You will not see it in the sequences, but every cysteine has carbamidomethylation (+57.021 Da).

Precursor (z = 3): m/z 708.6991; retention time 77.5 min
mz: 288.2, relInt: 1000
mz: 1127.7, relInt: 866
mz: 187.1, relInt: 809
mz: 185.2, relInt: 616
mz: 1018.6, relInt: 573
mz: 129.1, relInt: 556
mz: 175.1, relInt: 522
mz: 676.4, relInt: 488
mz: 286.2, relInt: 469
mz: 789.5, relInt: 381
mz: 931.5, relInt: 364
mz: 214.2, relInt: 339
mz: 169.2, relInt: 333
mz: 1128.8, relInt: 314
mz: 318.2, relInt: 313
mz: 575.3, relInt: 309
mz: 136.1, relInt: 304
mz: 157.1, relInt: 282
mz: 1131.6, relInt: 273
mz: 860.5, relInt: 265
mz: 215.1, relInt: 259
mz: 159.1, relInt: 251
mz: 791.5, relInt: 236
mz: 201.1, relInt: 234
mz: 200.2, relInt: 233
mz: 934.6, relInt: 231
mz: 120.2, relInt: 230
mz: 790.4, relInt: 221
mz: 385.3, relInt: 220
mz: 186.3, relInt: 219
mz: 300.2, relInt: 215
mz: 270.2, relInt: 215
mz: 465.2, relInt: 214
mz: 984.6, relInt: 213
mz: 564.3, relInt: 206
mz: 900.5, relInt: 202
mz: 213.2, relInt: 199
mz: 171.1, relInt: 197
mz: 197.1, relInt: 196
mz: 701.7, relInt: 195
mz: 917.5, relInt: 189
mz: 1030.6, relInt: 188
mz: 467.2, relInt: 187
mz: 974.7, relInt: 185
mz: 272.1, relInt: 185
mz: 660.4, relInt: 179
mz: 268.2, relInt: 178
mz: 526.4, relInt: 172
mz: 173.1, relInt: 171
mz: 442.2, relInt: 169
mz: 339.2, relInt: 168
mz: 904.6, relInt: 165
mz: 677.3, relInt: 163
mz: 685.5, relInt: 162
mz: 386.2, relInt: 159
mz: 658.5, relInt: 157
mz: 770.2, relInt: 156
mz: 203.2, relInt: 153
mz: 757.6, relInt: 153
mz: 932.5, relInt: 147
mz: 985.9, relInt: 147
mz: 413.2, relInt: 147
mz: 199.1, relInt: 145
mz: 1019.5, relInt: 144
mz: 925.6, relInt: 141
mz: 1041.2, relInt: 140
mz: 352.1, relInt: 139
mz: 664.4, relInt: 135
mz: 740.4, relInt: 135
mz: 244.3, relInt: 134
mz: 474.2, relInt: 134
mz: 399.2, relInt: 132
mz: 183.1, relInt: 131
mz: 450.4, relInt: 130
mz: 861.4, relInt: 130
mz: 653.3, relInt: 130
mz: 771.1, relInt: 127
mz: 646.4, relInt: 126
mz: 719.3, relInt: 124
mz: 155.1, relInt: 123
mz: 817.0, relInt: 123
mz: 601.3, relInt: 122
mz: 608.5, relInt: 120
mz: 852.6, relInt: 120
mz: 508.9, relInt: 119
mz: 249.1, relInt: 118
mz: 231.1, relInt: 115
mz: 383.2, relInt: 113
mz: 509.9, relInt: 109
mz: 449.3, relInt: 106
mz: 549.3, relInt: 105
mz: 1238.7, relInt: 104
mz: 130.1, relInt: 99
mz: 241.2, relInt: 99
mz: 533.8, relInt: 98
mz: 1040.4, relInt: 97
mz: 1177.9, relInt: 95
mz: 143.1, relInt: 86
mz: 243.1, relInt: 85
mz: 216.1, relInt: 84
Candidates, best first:
  IGFMM[Oxidation]SDAKPVAALTTADLR 0.65
  IGFM[Oxidation]MSDAKPVAALTTADLR 0.35
These differ only in where the modification sits.
Protein match: Linear gramicidin synthetase subunit D (mps2, Q3L891) | Location: 130-149 | Observed mass: 2123.075 Da
Assignments (first sequence):
* 288.2 = y2
* 1127.7 = y11
* 175.1 = y1
* 676.4 = y6
* 789.5 = y7
* 931.5 = y9
* 1128.8 = y11 iso1
* 318.2 = b3
* 575.3 = y5
* 157.1 = y1-H2O
* 860.5 = y8
* 120.2 = Imm-F
* 790.4 = y7 iso1
* 385.3 = y3-H2O
* 300.2 = b3-H2O
* 270.2 = y2-H2O
* 564.3 = y11++
* 171.1 = b2
* 1030.6 = y10
* 677.3 = y6 iso1
* 932.5 = y9 iso1
* 474.2 = y4
* 852.6 = b17-H2O++
* 449.3 = b4

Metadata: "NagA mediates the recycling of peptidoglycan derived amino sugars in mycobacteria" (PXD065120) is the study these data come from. This one is from Mycolicibacterium smegmatis. Sample details: material: whole cells; medium: Middlebrook 7H9; time: mid-exponential phase (OD600 0.8); genotype: wild type. Proteins were digested with trypsin. Measured on Orbitrap Fusion. MS2 resolution: low (0.5 m/z tolerance).